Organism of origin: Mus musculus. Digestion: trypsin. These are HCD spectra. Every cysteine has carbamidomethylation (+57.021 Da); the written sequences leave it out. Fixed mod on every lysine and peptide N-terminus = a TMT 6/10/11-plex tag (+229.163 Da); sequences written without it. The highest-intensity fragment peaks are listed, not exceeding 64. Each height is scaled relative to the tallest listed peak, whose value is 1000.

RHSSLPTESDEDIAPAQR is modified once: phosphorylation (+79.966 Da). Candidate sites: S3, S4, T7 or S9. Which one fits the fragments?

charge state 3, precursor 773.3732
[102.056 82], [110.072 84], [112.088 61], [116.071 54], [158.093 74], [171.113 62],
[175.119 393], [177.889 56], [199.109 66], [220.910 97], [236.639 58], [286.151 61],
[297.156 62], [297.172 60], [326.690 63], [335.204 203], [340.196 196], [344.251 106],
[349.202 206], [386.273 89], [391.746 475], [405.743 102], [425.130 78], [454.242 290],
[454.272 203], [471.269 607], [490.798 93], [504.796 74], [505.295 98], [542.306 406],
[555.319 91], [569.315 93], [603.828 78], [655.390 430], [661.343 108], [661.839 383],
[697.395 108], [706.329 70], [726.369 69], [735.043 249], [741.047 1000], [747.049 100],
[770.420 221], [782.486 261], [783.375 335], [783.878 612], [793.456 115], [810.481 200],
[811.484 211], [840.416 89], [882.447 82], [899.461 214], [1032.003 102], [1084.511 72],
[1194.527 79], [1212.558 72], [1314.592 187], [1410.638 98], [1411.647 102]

What is seen for b7 2+ at 504.796 and b8 2+ at 569.315 fits S9 and does not fit T7. Ion(s) b4 2+ at 349.202, b6 2+ at 454.272 and b5 at 810.481: match for S9, no match for S4. Modification at S9 explains b4 2+ at 349.202, b6 2+ at 454.272 and b5 at 810.481; modification at S3 does not. The modification is located at S9, i.e. RHSSLPTES(+79.97)DEDIAPAQR.

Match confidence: very strong, 99%
Assignments: 102.056 [Imm-E], 110.072 [Imm-H], 112.088 [Imm-R-NH3], 158.093 [y1-NH3], 171.113 [PT-CO internal], 175.119 [y1], 199.109 [PT internal], 286.151 [y2-NH3], 297.156 [PAQ internal], 297.172 [b3-NH3 2+], 340.196 [b4-H2O 2+], 349.202 [b4 2+], 386.273 [b1], 405.743 [b5 2+], 454.242 [y4-NH3], 454.272 [b6 2+], 471.269 [y4], 504.796 [b7 2+], 542.306 [y5], 569.315 [b8 2+], 603.828 [b9-H3PO4 2+], 655.390 [y6], 661.343 [b10-H3PO4 2+], 697.395 [b4], 770.420 [y7], 782.486 [a5], 783.375 [b12-H3PO4 2+], 783.878 [b12-H3PO4 2+ isotope], 793.456 [b5-NH3], 810.481 [b5], 899.461 [y8], 1212.558 [y11-H3PO4]